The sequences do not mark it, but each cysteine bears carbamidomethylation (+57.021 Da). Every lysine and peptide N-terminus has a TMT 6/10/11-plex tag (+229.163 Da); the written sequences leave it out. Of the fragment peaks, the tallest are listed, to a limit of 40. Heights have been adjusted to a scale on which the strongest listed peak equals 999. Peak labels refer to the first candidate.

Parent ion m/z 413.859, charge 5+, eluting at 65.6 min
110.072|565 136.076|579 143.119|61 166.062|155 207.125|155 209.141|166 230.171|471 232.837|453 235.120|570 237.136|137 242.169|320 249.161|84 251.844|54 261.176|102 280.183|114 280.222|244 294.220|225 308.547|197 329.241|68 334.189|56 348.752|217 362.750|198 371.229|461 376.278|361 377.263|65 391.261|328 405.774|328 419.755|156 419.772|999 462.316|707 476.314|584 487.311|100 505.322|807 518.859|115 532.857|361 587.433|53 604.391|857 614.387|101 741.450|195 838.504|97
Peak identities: 376.278: y1, 505.322: y2, 604.391: y3, 741.450: y4, 371.229: y4++, 838.504: y5, 419.755: y5++, 587.433: b1, 294.220: b1++, 362.750: b2++, 242.169: b2+++, 391.261: b3++, 261.176: b3+++, 419.772: b4++, 280.183: b4+++, 476.314: b5++, 532.857: b6++, 614.387: b7++, 487.311: y2-H2O, 207.125: PH-CO internal, 209.141: HV-CO internal, 235.120: PH internal, 237.136: HV internal, 334.189: PHV internal, 110.072: H immonium, 136.076: Y immonium, 230.171: whole tag
Peptide: KHGGILYPHVEK (prob. 0.99)
Formula: C88[13C]12H160N21[15N]3O22 | Matched intensity: 77% | From protein: HAD-superfamily hydrolase, subfamily IA, variant 1 (Dhaf_1082, B8FZR8) | Protein positions: 102-113 | Neutral mass: 2064.259 Da | Order taken from the database: none

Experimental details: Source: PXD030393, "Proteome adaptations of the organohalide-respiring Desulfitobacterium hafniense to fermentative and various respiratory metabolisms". The sample under study is from Desulfitobacterium hafniense DCB-2. Experimental condition: strain: DCB-2; material: cells; extract: OFF-Gel peptide fraction; fraction: 11. Protease used: trypsin. Fragment spectra were generated by HCD and measured on Orbitrap Fusion Lumos.